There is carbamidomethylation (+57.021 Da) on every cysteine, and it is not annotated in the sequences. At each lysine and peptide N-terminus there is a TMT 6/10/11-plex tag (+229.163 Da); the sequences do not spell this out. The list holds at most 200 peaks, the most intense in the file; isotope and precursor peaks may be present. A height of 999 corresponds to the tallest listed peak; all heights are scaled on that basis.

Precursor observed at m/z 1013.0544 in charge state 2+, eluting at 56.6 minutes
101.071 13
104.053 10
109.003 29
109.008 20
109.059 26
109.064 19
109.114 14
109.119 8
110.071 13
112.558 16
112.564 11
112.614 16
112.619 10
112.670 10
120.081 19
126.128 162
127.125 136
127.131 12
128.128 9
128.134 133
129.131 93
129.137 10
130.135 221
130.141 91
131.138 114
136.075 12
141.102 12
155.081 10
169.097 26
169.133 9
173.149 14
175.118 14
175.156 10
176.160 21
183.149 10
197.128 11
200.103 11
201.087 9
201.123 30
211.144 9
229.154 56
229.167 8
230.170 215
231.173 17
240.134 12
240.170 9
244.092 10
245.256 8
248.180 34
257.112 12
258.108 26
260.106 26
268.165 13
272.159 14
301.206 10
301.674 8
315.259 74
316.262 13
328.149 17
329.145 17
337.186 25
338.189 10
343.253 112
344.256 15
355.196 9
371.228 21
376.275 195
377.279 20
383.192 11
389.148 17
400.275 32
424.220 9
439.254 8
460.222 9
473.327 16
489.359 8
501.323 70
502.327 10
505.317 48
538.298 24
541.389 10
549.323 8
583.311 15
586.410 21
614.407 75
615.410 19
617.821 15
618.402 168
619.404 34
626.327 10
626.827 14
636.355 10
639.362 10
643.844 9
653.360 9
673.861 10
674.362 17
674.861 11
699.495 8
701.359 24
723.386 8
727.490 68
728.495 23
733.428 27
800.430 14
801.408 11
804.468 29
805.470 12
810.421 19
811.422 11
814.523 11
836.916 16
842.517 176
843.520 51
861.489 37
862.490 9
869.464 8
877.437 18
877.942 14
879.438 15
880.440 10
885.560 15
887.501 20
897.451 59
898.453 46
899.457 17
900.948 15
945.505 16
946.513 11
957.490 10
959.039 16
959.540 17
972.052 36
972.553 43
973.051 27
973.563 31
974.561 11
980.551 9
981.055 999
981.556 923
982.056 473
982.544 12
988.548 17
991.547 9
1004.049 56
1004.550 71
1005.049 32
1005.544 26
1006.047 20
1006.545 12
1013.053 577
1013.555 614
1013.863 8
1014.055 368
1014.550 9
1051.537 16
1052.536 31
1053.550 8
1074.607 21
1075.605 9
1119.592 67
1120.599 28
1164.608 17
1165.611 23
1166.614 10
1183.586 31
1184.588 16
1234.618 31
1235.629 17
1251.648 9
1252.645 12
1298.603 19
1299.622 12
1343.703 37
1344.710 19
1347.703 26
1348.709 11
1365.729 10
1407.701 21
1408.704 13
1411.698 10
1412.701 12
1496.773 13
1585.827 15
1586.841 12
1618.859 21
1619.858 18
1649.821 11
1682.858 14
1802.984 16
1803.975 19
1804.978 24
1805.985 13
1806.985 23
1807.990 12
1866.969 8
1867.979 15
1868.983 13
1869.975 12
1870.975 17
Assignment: IGTLLDMTM[+15.9949]ADLEK (98%)
Modifications: oxidation on M9; Calculated mass: 2024.0939 Da; Explained intensity: 78%; Bond coverage: 12 of 13; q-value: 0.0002; Protein: DNA-directed RNA polymerase subunit beta' (rpoC, A0A6P1ZI03); Protein positions: 129-142; Stretches of unproven order: M7-T8
Peak annotations: 104.053 immonium M; 126.128 reporter; 127.125 reporter; 127.131 reporter; 128.128 reporter; 128.134 reporter; 129.131 reporter; 129.137 reporter; 130.135 reporter; 130.141 reporter; 131.138 reporter; 230.170 intact tag; 231.173 intact tag isotope; 272.159 internal GTL; 315.259 a1; 316.262 a1 isotope; 343.253 b1; 344.256 b1 isotope; 376.275 y1; 377.279 y1 isotope; 400.275 b2; 473.327 a3; 501.323 b3; 502.327 b3 isotope; 505.317 y2; 586.410 a4; 614.407 b4; 615.410 b4 isotope; 618.402 y3; 619.404 y3 isotope; 699.495 a5; 727.490 b5; 728.495 b5 isotope; 733.428 y4; 804.468 y5; 805.470 y5 isotope; 814.523 a6; 842.517 b6; 843.520 b6 isotope; 887.501 y6-CH4SO; 981.055 p-CH4SO 2+; 981.556 p-CH4SO 2+ isotope; 982.056 p-CH4SO 2+ 2nd isotope; 988.548 y7-CH4SO; 1004.049 p-H2O 2+; 1004.550 p-H2O 2+ isotope; 1005.049 p-H2O 2+ 2nd isotope; 1005.544 p-H2O 2+ 3rd isotope; 1013.053 p 2+; 1013.555 p 2+ isotope; 1014.055 p 2+ 2nd isotope; 1014.550 p 2+ 3rd isotope; 1074.607 b8; 1075.605 b8 isotope; 1119.592 y8-CH4SO; 1120.599 y8-CH4SO isotope; 1183.586 y8; 1184.588 y8 isotope; 1234.618 y9-CH4SO; 1235.629 y9-CH4SO isotope; 1298.603 y9; 1343.703 b11-CH4SO; 1344.710 b11-CH4SO isotope; 1347.703 y10-CH4SO; 1348.709 y10-CH4SO isotope; 1407.701 b11; 1408.704 b11 isotope; 1411.698 y10; 1412.701 y10 isotope; 1585.827 b13-CH4SO; 1586.841 b13-CH4SO isotope; 1618.859 y13-CH4SO; 1619.858 y13-CH4SO isotope; 1649.821 b13; 1682.858 y13

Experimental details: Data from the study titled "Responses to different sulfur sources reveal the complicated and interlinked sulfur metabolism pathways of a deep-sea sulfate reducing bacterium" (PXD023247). Species of origin: Oceanidesulfovibrio marinus. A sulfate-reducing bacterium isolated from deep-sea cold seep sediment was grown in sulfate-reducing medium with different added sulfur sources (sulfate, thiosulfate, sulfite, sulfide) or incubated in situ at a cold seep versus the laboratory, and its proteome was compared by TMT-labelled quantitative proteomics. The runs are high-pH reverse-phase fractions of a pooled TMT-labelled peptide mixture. enzyme=trypsin. The fragmentation method was HCD, and the measurements were made on Q Exactive Plus.